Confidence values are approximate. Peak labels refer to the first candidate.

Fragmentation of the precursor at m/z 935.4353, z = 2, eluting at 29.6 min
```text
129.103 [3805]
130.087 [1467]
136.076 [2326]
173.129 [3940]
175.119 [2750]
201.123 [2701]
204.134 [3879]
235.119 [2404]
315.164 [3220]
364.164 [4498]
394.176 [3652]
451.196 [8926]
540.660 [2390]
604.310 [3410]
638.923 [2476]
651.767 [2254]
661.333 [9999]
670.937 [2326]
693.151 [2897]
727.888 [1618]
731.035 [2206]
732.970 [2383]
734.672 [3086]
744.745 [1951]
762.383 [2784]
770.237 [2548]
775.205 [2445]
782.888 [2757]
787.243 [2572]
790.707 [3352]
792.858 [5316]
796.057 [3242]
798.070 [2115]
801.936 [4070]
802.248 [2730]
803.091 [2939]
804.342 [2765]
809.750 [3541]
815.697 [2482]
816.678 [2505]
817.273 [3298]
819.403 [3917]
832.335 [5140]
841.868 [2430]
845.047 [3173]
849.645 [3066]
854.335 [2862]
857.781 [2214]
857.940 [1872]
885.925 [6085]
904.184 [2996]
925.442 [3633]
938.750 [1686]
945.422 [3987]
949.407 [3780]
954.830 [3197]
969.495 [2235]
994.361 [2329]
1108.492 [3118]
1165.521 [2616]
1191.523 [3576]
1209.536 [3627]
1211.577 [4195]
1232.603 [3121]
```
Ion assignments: -
Ranked matches: unassigned

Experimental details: The sample under study is from Homo sapiens. The protease here was trypsin. Recorded with HCD fragmentation (instrument: Q Exactive HF).